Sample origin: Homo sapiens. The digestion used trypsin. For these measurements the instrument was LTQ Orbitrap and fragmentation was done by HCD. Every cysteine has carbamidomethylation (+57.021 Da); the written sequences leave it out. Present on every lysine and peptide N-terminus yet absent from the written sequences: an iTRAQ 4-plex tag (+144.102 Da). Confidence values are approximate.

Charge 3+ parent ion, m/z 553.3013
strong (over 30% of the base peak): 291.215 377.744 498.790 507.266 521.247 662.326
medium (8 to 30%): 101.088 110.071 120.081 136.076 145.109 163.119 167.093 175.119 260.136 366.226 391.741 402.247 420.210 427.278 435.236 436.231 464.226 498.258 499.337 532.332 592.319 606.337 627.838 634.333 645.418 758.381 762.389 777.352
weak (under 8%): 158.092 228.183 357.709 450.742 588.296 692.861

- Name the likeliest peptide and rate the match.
  DKLHVDPENFR
Estimated confidence: 99%

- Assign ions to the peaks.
    110.07 immonium H
  120.08 immonium F
  145.11 whole tag
  158.09 y1-NH3
  175.12 y1
  260.14 b1
  391.74 b4++
  436.23 y3
  498.79 b6++
  532.33 b2
  645.42 b3
  662.33 y5
  777.35 y6

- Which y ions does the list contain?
  y1, y3, y5 and y6.

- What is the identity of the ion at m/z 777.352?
  The ion y6 gives the peak at m/z 777.352; it corresponds to the last 6 residues (DPENFR), charge 1+.

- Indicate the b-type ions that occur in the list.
  b1, b2, b3, b4 and b6.